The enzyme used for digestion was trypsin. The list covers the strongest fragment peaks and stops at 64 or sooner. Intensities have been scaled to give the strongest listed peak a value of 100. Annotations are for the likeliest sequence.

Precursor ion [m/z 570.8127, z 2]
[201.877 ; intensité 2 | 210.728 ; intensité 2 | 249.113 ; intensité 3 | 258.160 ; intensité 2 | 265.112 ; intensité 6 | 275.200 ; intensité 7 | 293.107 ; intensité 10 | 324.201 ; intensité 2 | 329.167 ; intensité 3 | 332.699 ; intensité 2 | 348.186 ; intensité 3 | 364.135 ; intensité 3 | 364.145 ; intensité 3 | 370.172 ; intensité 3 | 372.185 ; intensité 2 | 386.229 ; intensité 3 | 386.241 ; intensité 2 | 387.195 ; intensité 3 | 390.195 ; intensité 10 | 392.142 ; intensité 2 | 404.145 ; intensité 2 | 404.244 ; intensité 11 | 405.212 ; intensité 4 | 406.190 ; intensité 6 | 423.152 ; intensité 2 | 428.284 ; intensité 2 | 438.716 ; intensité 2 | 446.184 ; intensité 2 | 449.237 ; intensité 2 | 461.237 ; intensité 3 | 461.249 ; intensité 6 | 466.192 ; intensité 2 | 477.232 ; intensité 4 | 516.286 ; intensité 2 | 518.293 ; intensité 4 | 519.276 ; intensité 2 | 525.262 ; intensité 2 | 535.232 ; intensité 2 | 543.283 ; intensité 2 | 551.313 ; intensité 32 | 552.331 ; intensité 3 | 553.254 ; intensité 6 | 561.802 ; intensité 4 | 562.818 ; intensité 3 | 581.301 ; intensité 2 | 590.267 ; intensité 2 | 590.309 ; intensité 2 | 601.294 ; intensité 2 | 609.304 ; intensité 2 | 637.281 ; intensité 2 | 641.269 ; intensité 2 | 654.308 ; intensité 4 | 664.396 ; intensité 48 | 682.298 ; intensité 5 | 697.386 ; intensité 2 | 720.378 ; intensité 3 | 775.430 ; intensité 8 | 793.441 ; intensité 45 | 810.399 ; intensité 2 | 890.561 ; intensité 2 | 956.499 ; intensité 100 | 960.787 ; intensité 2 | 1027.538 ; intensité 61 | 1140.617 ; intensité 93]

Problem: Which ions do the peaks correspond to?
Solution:
275.20 → y2
404.24 → y3
551.31 → y4
664.40 → y5
332.70 → y5²⁺
793.44 → y6
956.50 → y7
1027.54 → y8
348.19 → b3
477.23 → b4
590.31 → b5
386.24 → y3-H2O
775.43 → y6-H2O
449.24 → a4
561.80 → p-H2O²⁺
1140.62 → p
293.11 → internal-YE
364.15 → internal-AYE
372.19 → internal-ELF-H2O
390.20 → internal-ELF
405.21 → internal-FEK
518.29 → internal-LFEK

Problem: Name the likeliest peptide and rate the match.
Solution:
1) LAYELFEKK: 0.99

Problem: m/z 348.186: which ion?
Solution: At m/z 348.186: b3, corresponding to the first 3 residues (LAY), charge 1+.

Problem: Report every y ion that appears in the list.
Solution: y2, y3, y4, y5, y6, y7 and y8.